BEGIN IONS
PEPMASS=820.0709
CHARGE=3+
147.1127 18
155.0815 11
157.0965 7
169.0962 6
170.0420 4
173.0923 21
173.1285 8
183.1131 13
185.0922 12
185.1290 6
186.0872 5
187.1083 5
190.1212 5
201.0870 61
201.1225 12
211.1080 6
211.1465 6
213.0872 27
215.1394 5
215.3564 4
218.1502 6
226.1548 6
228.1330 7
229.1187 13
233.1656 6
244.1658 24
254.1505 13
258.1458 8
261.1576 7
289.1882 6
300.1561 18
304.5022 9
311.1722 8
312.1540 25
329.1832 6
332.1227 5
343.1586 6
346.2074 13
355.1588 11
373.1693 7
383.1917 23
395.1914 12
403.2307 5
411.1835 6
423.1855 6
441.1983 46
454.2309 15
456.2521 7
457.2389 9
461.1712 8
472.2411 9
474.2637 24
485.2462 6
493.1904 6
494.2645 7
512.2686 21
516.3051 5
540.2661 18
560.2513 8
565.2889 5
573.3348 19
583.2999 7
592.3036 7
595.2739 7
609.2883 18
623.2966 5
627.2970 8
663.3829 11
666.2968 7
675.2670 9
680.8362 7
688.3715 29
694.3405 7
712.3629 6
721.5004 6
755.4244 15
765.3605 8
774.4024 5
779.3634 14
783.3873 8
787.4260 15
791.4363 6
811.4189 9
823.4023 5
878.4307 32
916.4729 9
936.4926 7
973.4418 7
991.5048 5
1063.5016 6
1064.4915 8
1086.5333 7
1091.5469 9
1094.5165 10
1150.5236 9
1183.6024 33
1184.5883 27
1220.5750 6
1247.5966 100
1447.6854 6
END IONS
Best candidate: AEVTAPDVEVSLPSM[Oxidation]EVDVQAQK
Reliability: 99%
Mods: oxidation on M15 | Calculated mass: 2457.1945 Da | Precursor error: -1.5 ppm
Fragment matches:
y1	147.11
a2	173.09
b2	201.09
y2-NH3	258.15
b3	300.16
internal-PDV	312.15
y3-NH3	329.18
internal-DVQ	343.16
y3	346.21
b4-H2O	383.19
internal-PDVE	441.20
b5-H2O	454.23
y4-NH3	457.24
internal-PSM[Oxidation]E	461.17
b5	472.24
y4	474.26
internal-PDVEV	540.27
y5	573.33
internal-PDVEVS	627.30
b7-H2O	666.30
internal-PSM[Oxidation]EVD	675.27
y12^2	680.84
y6	688.37
b8	783.39
y7	787.43
y8	916.47
y9	1063.50
y10	1150.52
y11	1247.60
y13	1447.69

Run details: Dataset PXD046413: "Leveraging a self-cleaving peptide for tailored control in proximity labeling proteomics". Species of origin: Homo sapiens. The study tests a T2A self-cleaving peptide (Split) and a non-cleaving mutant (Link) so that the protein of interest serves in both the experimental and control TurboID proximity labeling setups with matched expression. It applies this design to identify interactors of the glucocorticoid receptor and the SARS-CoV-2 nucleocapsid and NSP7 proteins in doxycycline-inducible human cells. Sample details: material: cells; extract: streptavidin pull-down of biotinylated proteins. The peptides come from proteins digested with trypsin. Instrument of acquisition: Q Exactive HF. Fragments with a clear isotope pattern were recalculated as singly charged ions.